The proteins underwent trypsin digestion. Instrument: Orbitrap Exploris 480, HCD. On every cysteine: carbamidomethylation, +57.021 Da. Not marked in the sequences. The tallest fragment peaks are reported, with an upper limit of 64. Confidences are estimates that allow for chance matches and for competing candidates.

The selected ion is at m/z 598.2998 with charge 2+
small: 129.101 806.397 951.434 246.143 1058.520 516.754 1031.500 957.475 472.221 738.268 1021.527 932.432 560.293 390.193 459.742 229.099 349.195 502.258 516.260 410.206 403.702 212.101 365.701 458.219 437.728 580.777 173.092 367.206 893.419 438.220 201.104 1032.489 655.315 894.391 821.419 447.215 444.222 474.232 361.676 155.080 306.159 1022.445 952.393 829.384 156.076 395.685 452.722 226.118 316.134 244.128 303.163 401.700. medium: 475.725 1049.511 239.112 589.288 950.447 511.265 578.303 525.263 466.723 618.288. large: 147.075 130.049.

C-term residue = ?
That is glutamine (Q).

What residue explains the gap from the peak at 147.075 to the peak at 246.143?
Between the peaks lies a gap of 99.068, matching valine (V), for which the residue mass is 99.068.

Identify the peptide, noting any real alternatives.
HTKPNPMSGVQ 0.99

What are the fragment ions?
y1 at 147.075 | y2 at 246.143 | y3 at 303.163 | y4 at 390.193 | y6 at 618.288 | y8 at 829.384 | y9 at 957.475 | y10 at 1058.520 | b2 at 239.112 | b3 at 367.206 | b5 at 578.303 | b7 at 806.397 | b7++ at 403.702 | b8 at 893.419 | b8++ at 447.215 | b9 at 950.447 | b9++ at 475.725 | b10 at 1049.511 | b10++ at 525.263 | y1-NH3 at 130.049 | b3-H2O at 349.195 | b5-H2O at 560.293 | b9-H2O at 932.432 | b9-H2O++ at 466.723 | b10-H2O at 1031.500 | b10-NH3 at 1032.489 | b10-H2O++ at 516.260 | b10-NH3++ at 516.754 | parent-H2O++ at 589.288 | PM-CO internal at 201.104 | PN internal at 212.101 | SGV-H2O internal at 226.118 | PM internal at 229.099 | SGV internal at 244.128 | PMSGV internal at 472.221

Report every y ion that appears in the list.
y1, y2, y3, y4, y6, y8, y9 and y10.